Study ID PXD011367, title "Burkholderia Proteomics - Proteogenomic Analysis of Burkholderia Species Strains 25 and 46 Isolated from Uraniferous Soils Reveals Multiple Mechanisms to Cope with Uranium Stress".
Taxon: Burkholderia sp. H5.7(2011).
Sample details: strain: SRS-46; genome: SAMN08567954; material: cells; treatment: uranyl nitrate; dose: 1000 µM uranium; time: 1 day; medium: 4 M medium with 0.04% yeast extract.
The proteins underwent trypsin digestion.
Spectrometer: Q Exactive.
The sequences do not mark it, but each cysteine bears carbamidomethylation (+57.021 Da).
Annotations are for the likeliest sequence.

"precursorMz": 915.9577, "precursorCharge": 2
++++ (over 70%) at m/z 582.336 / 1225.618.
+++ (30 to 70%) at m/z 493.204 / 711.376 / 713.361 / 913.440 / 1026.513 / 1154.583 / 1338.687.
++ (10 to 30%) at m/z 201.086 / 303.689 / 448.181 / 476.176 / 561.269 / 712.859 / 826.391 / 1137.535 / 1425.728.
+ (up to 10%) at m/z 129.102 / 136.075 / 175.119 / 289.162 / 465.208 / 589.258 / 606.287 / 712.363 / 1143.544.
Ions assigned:
136.075,imm Y
175.119,y1
289.162,y2
465.208,a5
476.176,b5-NH3
493.204,b5
582.336,y5
589.258,b6-NH3
606.287,b6
711.376,y6
913.440,y8
1026.513,y9
1154.583,y10
1225.618,y11
1338.687,y12
Top hit: SGANYIAQLSDEPPVNR [99%]
Mass error: +5.5 ppm
Explained intensity: 73%
Cleavages seen: 9 of 16
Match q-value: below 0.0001
Precursor neutral mass: 1829.901 Da